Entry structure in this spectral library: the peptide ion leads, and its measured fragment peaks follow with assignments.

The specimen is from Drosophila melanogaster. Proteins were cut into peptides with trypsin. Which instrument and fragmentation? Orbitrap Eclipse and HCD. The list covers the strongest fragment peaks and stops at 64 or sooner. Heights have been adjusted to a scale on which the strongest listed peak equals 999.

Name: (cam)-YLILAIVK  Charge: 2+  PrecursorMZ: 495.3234
120.0807 16
129.1021 51 y1-H2O
130.0862 38 y1-NH3
133.0858 39
136.0756 63 imm(Y)
143.1178 17
147.1127 88 y1
148.0756 105
150.0913 18
157.1335 14 internal LA-CO
177.1120 11
185.1283 31 internal LA
185.1647 11 internal IV-CO
193.0970 999 a1
199.1805 27 internal LI-CO
213.1598 10 internal IV
227.1754 81 internal LI
228.1707 18 y2-H2O
233.1648 56
246.1811 143 y2
253.1911 11
261.1601 137
284.1974 20 internal AIV
289.1550 76
298.2129 269 internal ILA
306.1815 689 a2
326.2439 12
334.1763 144 b2
340.2592 32 internal LIL
359.2656 76 y3
369.2864 19
383.3020 77
397.2812 92 internal LAIV
402.2390 12
411.2966 173 internal LILA
430.3023 116 y4
447.2600 52 b3
482.3699 15
510.3648 45
524.3808 29
543.3866 212 y5
560.3443 42 b4
631.3815 27 b5
656.4701 584 y6
769.5535 189 y7
781.5538 31
ID confidence: high, 85%